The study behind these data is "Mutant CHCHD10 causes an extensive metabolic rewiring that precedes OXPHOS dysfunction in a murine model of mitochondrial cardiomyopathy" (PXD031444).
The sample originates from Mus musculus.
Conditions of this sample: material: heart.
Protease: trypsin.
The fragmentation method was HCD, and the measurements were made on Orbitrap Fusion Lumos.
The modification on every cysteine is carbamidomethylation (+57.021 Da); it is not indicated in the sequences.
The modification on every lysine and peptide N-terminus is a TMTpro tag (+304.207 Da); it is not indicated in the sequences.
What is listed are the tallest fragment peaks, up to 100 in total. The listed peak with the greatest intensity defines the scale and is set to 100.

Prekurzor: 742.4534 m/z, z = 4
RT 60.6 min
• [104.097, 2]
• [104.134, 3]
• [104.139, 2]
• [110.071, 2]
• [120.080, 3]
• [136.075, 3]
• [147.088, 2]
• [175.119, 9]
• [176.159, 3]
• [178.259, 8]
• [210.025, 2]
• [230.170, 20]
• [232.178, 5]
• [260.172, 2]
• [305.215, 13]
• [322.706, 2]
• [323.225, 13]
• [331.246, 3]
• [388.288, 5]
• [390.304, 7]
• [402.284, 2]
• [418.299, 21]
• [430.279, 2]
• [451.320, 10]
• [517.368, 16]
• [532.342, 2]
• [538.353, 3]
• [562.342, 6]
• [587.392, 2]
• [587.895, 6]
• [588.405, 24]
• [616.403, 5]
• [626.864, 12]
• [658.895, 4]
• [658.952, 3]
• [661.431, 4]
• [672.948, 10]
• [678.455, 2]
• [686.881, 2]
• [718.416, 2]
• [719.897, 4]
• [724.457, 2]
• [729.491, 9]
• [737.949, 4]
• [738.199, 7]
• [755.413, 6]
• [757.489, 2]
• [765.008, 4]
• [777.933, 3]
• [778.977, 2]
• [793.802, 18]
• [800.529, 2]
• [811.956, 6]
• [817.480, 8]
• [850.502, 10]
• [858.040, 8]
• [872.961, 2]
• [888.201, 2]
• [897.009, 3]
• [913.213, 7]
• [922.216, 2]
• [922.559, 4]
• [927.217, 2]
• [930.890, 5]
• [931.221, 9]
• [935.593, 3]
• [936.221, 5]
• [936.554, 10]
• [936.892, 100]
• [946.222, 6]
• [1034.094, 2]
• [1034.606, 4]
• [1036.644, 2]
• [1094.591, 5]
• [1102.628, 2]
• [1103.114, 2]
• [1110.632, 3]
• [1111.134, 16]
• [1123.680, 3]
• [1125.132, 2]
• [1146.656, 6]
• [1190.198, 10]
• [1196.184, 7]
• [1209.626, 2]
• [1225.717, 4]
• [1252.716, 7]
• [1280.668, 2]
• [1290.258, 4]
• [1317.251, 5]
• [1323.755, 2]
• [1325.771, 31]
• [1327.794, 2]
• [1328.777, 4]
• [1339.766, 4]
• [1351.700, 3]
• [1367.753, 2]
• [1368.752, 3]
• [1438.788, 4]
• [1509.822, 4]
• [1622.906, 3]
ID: IVAPGKGILAADESTGSIAKR [99%]
Mods: only the fixed ones
Formula: C113[13C]21H231N29[15N]6O38
Precursor mass error: +3.3 ppm
Cleavages seen: 15 of 20
Neutral mass: 2965.784 Da
Residues the ladder does not order: P4-K6, G16-I18, A19-K20
Fragment ions: 175.119 is y1, 678.455 is y3, 935.593 is y6, 1036.644 is y7, 1123.680 is y8, 562.342 is y8++, 1252.716 is y9, 626.864 is y9++, 1367.753 is y10, 1438.788 is y11, 719.897 is y11++, 1509.822 is y12, 755.413 is y12++, 1622.906 is y13, 811.956 is y13++, 897.009 is y15++, 1190.198 is y18++, 793.802 is y18+++, 1225.717 is y19++, 817.480 is y19+++, 850.502 is y20+++, 418.299 is b1, 517.368 is b2, 588.405 is b3, 587.895 is b6++, 616.403 is b7++, 672.948 is b8++, 729.491 is b9++, 765.008 is b10++, 800.529 is b11++, 858.040 is b12++, 922.559 is b13++, 661.431 is y3-NH3, 390.304 is a1, 737.949 is p-H2O++++, 738.199 is p-NH3++++, 757.489 is int PGKGI, 305.215 is intact tag, 1368.752 is y10 iso1